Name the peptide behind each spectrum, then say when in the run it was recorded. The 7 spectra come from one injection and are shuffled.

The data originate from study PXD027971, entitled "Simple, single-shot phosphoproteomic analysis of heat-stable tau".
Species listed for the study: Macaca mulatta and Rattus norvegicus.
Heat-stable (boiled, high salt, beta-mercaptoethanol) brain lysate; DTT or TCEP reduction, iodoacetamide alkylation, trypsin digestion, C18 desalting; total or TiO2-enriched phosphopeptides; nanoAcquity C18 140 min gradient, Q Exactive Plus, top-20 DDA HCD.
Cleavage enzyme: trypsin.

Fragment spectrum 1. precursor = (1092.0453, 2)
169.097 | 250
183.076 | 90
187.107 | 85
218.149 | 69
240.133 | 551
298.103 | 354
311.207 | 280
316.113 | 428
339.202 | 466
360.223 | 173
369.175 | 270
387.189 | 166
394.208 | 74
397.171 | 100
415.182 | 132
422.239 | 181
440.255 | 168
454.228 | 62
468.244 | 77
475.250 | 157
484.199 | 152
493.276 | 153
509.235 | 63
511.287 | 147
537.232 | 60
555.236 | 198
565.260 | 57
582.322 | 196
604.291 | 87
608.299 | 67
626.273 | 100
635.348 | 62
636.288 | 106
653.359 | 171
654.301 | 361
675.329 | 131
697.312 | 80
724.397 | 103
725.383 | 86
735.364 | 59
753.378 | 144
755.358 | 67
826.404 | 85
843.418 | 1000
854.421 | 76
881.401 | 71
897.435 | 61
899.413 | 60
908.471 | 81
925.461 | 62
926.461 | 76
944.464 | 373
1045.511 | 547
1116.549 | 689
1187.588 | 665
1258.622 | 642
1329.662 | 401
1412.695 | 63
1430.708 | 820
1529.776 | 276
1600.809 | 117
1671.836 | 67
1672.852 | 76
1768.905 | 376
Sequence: Q(deam)ADVPAAVTAAAATTPAAEDAAAK
Confidence in the match: 99%
Matched peaks: 218.149 y2; 360.223 y4; 475.250 y5; 604.291 y6; 675.329 y7; 843.418 y9; 944.464 y10; 1045.511 y11; 1116.549 y12; 1187.588 y13; 1258.622 y14; 1329.662 y15; 1430.708 y16; 1529.776 y17; 1600.809 y18; 1671.836 y19; 1768.905 y20; 316.113 b3; 415.182 b4; 654.301 b7; 753.378 b8; 854.421 b9; 925.461 b10; 926.461 y10-18; 1412.695 y16-18; 183.076 b2-18; 298.103 b3-18; 397.171 b4-18; 565.260 b6-18; 735.364 b8-18; 387.189 a4; 725.383 a8; 169.097 internal PA; 240.133 internal PAA; 339.202 internal VPAA; 369.175 internal PAAE; 484.199 internal PAAED; 511.287 internal PAAVTA; 555.236 internal PAAEDA; 1672.852 y19+i
RT (min): 99.1

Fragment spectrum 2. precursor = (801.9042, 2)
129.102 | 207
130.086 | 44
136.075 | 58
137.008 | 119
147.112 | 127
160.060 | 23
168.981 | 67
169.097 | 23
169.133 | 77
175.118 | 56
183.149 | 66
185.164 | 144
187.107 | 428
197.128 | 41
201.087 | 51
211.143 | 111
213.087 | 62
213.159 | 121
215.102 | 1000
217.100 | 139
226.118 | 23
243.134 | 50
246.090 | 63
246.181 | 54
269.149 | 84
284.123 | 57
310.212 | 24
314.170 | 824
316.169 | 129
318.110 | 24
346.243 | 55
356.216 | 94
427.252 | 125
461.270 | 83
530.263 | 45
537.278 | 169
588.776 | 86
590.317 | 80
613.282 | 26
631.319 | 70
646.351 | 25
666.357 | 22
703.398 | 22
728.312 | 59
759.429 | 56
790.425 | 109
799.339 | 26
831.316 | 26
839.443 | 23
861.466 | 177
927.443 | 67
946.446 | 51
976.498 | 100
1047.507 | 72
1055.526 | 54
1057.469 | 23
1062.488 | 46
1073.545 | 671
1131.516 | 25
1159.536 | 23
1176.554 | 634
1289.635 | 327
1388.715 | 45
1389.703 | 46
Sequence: DVVICPDASLEDAKK
Confidence in the match: 99%
Matched peaks: 147.112 y1; 346.243 y3; 461.270 y4; 590.317 y5; 703.398 y6; 790.425 y7; 861.466 y8; 976.498 y9; 1073.545 y10; 537.278 y10(2+); 1176.554 y11; 588.776 y11(2+); 1289.635 y12; 1388.715 y13; 215.102 b2; 314.170 b3; 427.252 b4; 530.263 b5; 129.102 y1-18; 130.086 y1-17; 1055.526 y10-18; 1159.536 y11-17; 187.107 a2; 185.164 internal VI-28; 213.087 internal PD; 213.159 internal VI; 217.100 internal IC; 243.134 internal LE; 284.123 internal PDA; 316.169 internal VIC; 613.282 internal PDASLE
RT (min): 88.3

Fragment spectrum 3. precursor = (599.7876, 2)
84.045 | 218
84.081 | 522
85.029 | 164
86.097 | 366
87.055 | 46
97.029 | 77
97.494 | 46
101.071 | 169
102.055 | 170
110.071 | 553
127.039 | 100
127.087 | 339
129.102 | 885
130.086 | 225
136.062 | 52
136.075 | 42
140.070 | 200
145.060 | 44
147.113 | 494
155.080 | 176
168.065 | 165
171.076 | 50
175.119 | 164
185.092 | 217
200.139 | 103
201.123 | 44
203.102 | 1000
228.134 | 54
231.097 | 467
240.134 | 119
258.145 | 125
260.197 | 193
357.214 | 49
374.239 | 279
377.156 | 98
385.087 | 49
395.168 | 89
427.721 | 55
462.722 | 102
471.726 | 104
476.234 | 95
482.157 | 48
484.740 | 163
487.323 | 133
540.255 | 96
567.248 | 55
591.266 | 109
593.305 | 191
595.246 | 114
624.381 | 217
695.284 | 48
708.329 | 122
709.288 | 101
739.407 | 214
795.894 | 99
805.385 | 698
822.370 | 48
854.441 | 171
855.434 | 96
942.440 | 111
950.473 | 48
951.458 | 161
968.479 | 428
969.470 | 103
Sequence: TENN(deam)DHINLK
Confidence in the match: 99%
Matched peaks: 147.113 y1; 260.197 y2; 374.239 y3; 487.323 y4; 624.381 y5; 739.407 y6; 854.441 y7; 427.721 y7(2+); 968.479 y8; 484.740 y8(2+); 231.097 b2; 129.102 y1-18; 130.086 y1-17; 357.214 y3-17; 950.473 y8-18; 951.458 y8-17; 476.234 y8-17(2+); 540.255 y9-18(2+); 203.102 a2; 200.139 internal IN-28; 228.134 internal IN; 84.045 imm. E-18; 84.081 imm. K-17; 86.097 imm. L/I; 87.055 imm. N; 102.055 imm. E; 110.071 imm. H
RT (min): 40.1

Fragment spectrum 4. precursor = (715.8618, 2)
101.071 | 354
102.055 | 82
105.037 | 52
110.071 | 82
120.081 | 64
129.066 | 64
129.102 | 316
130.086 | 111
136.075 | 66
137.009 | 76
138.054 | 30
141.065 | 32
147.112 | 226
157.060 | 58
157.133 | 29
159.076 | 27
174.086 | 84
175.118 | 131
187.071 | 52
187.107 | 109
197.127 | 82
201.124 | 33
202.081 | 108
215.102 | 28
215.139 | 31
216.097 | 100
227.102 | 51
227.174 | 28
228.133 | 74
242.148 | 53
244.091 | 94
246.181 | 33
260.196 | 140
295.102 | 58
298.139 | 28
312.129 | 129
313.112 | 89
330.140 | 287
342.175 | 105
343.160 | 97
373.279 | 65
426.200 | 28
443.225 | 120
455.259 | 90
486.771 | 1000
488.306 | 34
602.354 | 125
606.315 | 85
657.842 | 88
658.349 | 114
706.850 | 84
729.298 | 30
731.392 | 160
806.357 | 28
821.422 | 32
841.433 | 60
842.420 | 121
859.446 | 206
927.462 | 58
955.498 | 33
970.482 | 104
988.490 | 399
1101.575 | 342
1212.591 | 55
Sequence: NSQLEQENN(deam)LLK
Confidence in the match: 95%
Matched peaks: 147.112 y1; 260.196 y2; 373.279 y3; 488.306 y4; 602.354 y5; 731.392 y6; 859.446 y7; 988.490 y8; 1101.575 y9; 202.081 b2; 330.140 b3; 443.225 b4; 129.102 y1-18; 130.086 y1-17; 841.433 y7-18; 842.420 y7-17; 970.482 y8-18; 606.315 y10-18(2+); 312.129 b3-18; 313.112 b3-17; 426.200 b4-17; 174.086 a2; 706.850 precursor-18(2+); 216.097 internal SQ; 227.174 internal LL; 242.148 internal QL; 244.091 internal EN; 343.160 internal NN(deam)L; 101.071 imm. Q; 102.055 imm. E
RT (min): 76.7

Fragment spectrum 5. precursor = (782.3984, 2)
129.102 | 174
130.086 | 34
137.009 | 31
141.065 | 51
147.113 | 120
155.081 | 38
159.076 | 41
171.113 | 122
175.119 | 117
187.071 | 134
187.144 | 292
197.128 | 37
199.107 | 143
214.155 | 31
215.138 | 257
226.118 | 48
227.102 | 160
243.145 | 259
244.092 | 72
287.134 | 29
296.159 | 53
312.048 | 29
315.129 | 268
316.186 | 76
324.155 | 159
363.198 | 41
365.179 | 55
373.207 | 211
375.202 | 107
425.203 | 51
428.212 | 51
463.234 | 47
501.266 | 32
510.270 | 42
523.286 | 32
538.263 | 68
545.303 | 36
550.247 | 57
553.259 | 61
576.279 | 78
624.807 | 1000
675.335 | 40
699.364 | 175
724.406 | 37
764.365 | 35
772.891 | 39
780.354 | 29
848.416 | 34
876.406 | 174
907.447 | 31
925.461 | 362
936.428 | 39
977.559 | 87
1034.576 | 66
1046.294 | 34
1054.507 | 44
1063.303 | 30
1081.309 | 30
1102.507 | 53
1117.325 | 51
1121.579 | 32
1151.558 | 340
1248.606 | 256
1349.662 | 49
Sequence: TITPPEPEPTGAPQ(deam)K
Confidence in the match: 98%
Matched peaks: 147.113 y1; 373.207 y3; 501.266 y5; 699.364 y7; 925.461 y9; 463.234 y9(2+); 1054.507 y10; 1151.558 y11; 576.279 y11(2+); 1248.606 y12; 624.807 y12(2+); 1349.662 y13; 675.335 y13(2+); 215.138 b2; 316.186 b3; 129.102 y1-18; 130.086 y1-17; 907.447 y9-18; 197.128 b2-18; 187.144 a2; 141.065 internal TG-18; 159.076 internal TG; 171.113 internal TP-28; 199.107 internal TP; 226.118 internal GAP; 227.102 internal PE; 296.159 internal TPP; 324.155 internal PPE; 425.203 internal TPPE; 550.247 internal PPEPE; 553.259 internal PEPTGA
RT (min): 63.2

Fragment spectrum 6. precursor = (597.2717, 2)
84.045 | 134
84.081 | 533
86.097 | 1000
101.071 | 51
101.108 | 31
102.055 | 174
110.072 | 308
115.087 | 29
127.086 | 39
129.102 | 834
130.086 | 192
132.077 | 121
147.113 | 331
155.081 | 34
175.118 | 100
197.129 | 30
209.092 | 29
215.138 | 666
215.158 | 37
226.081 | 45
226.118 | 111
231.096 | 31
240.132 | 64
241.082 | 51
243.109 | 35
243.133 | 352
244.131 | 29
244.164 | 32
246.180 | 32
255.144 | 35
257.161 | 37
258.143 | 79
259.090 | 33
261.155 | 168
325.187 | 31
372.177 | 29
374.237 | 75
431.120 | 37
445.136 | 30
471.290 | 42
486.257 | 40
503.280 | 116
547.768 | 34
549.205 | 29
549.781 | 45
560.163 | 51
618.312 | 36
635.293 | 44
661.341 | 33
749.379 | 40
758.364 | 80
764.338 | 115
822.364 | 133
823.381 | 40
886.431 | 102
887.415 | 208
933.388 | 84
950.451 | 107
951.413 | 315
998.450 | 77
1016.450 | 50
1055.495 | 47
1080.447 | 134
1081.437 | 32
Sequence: IEEGM(ox)DQ(deam)INK
Confidence in the match: 95%
Matched peaks: 147.113 y1; 261.155 y2; 374.237 y3; 503.280 y4; 618.312 y5; 822.364 y7; 951.413 y8; 1080.447 y9; 243.133 b2; 372.177 b3; 933.388 b8; 129.102 y1-18; 130.086 y1-17; 244.131 y2-17; 486.257 y4-17; 758.364 y7-64; 1016.450 y9-64; 215.138 a2; 231.096 internal EE-28; 241.082 internal EE-18; 259.090 internal EE; 84.045 imm. E-18; 84.081 imm. K-17; 86.097 imm. L/I; 101.108 imm. K; 102.055 imm. E
RT (min): 36.0

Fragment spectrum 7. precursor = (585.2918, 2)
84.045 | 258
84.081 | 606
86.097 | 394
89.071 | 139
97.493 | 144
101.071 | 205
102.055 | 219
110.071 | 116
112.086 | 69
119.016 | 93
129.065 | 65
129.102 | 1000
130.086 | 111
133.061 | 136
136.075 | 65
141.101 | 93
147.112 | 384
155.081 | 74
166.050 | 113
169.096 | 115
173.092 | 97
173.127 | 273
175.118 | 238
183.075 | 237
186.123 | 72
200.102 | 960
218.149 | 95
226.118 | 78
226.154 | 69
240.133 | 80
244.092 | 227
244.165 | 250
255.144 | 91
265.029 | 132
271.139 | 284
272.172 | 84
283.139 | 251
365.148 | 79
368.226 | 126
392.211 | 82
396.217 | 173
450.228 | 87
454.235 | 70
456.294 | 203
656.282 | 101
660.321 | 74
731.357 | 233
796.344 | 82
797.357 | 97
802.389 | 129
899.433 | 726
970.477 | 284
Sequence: AQAPAASAEEPK
Confidence in the match: 99%
Matched peaks: 147.112 y1; 244.165 y2; 660.321 y6; 731.357 y7; 802.389 y8; 899.433 y9; 450.228 y9(2+); 970.477 y10; 200.102 b2; 271.139 b3; 129.102 y1-18; 130.086 y1-17; 226.154 y2-18; 183.075 b2-17; 240.133 internal APA; 84.045 imm. E-18; 84.081 imm. K-17; 101.071 imm. Q; 102.055 imm. E
RT (min): 30.4